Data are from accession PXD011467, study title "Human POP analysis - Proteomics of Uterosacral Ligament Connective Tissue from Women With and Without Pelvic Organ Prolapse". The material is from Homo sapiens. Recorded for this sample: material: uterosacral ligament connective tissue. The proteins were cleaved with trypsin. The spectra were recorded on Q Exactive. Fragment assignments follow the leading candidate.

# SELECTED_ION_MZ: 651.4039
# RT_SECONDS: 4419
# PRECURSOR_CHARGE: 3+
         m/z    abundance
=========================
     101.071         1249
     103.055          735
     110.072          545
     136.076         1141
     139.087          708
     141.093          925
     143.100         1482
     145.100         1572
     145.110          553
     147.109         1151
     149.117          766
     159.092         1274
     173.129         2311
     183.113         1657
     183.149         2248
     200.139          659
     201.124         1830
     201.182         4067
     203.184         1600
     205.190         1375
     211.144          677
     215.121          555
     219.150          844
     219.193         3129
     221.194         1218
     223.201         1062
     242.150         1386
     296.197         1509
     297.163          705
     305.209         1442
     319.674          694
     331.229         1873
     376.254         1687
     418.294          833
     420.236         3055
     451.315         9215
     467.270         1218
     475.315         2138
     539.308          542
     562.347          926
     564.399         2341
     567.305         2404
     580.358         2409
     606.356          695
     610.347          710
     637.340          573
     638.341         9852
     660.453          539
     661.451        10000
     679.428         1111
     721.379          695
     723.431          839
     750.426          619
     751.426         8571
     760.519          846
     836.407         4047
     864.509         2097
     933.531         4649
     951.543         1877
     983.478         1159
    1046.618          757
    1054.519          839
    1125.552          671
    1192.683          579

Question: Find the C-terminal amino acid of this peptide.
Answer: K (lysine).

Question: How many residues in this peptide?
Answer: 12 residues long.

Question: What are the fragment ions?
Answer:
ion	m/z
y1 +K(+304.21)	451.315
y2 +L	564.399
y3 +P	661.451
y3^2	331.229
y4 +V	760.519
b1 +(+304.21)-D	420.236
b2 +F	567.305
b3 +A	638.341
b4 +L	751.426
b5 +L	864.509
b6 +S	951.543
b8 +LQ	1192.683
b6-18	933.531
b7-18	1046.618
a2	539.308
a3	610.347
a4	723.431
internal LS-28	173.129
internal LS-18	183.113
internal PL-28	183.149
internal LS	201.124
internal PL	211.144
internal LQ	242.150
imm Q	101.071
whole tag	305.209

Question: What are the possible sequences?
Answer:
* (+304.21)-DFALLSLQVPLK(+304.21)	0.99
Probably co-isolated: (+304.21)-AVMDDFAAFVEK(+304.21) [z=3] - b2 475.315, y2 580.358, b3 606.356, y3 679.428, b4 721.379, b5 836.407, b6 983.478, b7 1054.519, b8 1125.552